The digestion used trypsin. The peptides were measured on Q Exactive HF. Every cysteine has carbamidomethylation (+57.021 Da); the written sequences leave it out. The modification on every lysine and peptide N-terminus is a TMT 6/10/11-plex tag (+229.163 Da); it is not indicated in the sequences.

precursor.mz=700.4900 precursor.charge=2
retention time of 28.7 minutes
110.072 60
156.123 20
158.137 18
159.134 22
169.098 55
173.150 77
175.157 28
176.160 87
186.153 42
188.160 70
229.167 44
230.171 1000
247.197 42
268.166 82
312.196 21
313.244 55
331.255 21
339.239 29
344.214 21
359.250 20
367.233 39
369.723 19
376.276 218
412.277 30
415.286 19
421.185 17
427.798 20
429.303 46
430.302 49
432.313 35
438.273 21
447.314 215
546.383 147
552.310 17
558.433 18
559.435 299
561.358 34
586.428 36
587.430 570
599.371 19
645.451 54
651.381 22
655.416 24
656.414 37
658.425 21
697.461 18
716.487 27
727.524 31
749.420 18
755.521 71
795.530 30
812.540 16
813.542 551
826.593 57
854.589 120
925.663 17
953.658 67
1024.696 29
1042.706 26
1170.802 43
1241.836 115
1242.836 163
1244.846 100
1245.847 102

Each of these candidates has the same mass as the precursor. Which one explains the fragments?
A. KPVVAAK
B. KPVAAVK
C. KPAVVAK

C, i.e. KPAVVAK.

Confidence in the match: 99%
Peak assignments: 169.098: internal PA, 230.171: tag ion, 268.166: internal PAV, 359.250: y1-NH3, 367.233: internal PAVV, 376.276: y1, 427.798: b4(2+), 429.303: y2-H2O, 438.273: internal PAVVA, 447.314: y2, 546.383: y3, 559.435: a1, 587.430: b1, 645.451: y4, 716.487: y5, 727.524: a3, 755.521: b3, 813.542: y6, 826.593: a4, 854.589: b4, 925.663: a5, 953.658: b5, 1024.696: b6